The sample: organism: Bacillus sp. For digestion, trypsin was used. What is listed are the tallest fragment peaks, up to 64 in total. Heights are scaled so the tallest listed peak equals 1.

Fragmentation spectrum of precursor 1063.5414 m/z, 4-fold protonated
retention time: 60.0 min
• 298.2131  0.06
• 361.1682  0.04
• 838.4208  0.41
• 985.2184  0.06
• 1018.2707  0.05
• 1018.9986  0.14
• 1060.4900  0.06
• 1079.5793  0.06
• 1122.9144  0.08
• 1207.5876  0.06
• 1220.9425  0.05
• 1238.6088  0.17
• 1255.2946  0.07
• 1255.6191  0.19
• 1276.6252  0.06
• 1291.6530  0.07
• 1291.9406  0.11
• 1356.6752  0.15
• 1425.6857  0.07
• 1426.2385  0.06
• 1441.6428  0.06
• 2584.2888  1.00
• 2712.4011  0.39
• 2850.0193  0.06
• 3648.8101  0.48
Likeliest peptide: ALLQLAM(ox)EHEIHHKGNLFVYVREMGHTELPFYQQR
Confidence: uncertain
Alternatives: ALLQLAMEHEIHHKGNLFVYVREM(ox)GHTELPFYQQR - outside chance
These differ only in where the modification sits.
Observed mass: 4250.136 Da
Peak assignments under the best match: b3 (298.2131), y6 (838.4208), y16-NH3++ (1018.9986), y20-NH3++ (1255.6191), y22++ (1356.6752), y21 (2584.2888), y22 (2712.4011), y30-CH4SO (3648.8101)